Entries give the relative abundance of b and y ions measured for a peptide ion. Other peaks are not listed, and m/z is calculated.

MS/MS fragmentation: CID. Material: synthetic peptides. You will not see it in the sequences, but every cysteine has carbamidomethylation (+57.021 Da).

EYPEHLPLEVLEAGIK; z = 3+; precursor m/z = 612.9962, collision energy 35
```
260.197, 3 <y2>;
293.113, 7 <b2>;
315.695, 10 <y6²⁺>;
317.218, 11 <y3>;
328.637, 1 <b5²⁺>;
365.229, 17 <y7²⁺>;
385.179, 4 <b6²⁺>;
388.255, 19 <y4>;
390.166, 1 <b3>;
429.750, 7 <y8²⁺>;
433.706, 1 <b7²⁺>;
486.292, 1 <y9²⁺>;
490.248, 4 <b8²⁺>;
517.298, 72 <y5>;
519.209, 3 <b4>;
534.819, 12 <y10²⁺>;
554.769, 11 <b9²⁺>;
591.361, 4 <y11²⁺>;
604.303, 22 <b10²⁺>;
630.382, 95 <y6>;
656.267, 2 <b5>;
659.890, 3 <y12²⁺>;
660.845, 7 <b11²⁺>;
724.411, 2 <y13²⁺>;
725.367, 4 <b12²⁺>;
729.451, 57 <y7>;
760.885, 4 <b13²⁺>;
769.352, 4 <b6>;
772.938, 100 <y14²⁺>;
789.396, 1 <b14²⁺>;
845.938, 8 <b15²⁺>;
854.469, 1 <y15²⁺>;
858.493, 32 <y8>;
866.404, 1 <b7>;
971.577, 3 <y9>;
979.488, 2 <b8>;
1068.630, 2 <y10>;
1108.531, 2 <b9>;
1181.714, 1 <y11>;
1207.599, 1 <b10>
```

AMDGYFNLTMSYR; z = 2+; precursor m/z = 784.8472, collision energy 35
```
318.112, 6 <b3>;
338.182, 8 <y2>;
375.133, 3 <b4>;
385.697, 1 <y6²⁺>;
425.214, 34 <y3>;
516.253, 1 <y8²⁺>;
538.197, 16 <b5>;
556.255, 33 <y4>;
597.784, 3 <y9²⁺>;
626.295, 1 <y10²⁺>;
657.302, 73 <y5>;
683.808, 21 <y11²⁺>;
685.265, 15 <b6>;
749.329, 6 <y12²⁺>;
770.387, 29 <y6>;
799.308, 4 <b7>;
884.429, 56 <y7>;
912.392, 21 <b8>;
1013.440, 16 <b9>;
1031.498, 100 <y8>;
1144.480, 14 <b10>;
1194.561, 11 <y9>;
1231.512, 5 <b11>;
1251.583, 17 <y10>;
1366.610, 17 <y11>;
1394.576, 3 <b12>
```

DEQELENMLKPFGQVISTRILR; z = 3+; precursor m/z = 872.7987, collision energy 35
```
245.077, 1 <b2>;
288.203, 1 <y2>;
373.135, 2 <b3>;
373.238, 2 <y6²⁺>;
401.287, 1 <y3>;
429.780, 1 <y7²⁺>;
479.314, 2 <y8²⁺>;
502.178, 7 <b4>;
543.343, 1 <y9²⁺>;
557.388, 1 <y4>;
571.854, 4 <y10²⁺>;
615.262, 4 <b5>;
645.388, 2 <y11²⁺>;
658.436, 1 <y5>;
664.314, 1 <b11²⁺>;
693.914, 100 <y12²⁺>;
737.848, 3 <b12²⁺>;
744.305, 6 <b6>;
745.468, 3 <y6>;
757.962, 39 <y13²⁺>;
766.359, 1 <b13²⁺>;
814.504, 38 <y14²⁺>;
830.388, 4 <b14²⁺>;
858.348, 7 <b7>;
858.552, 7 <y7>;
880.024, 6 <y15²⁺>;
937.046, 58 <y16²⁺>;
957.620, 1 <y8>;
989.388, 8 <b8>;
1001.567, 61 <y17²⁺>;
1030.504, 1 <b18²⁺>;
1058.109, 44 <y18²⁺>;
1085.679, 4 <y9>;
1102.472, 4 <b9>;
1108.554, 1 <b19²⁺>;
1122.630, 31 <y19²⁺>;
1142.700, 1 <y10>;
1221.639, 6 <b21²⁺>;
1230.567, 1 <b10>;
1327.620, 1 <b11>;
1386.822, 1 <y12>;
1474.688, 1 <b12>;
1871.921, 1 <b16>;
1958.953, 1 <b17>
```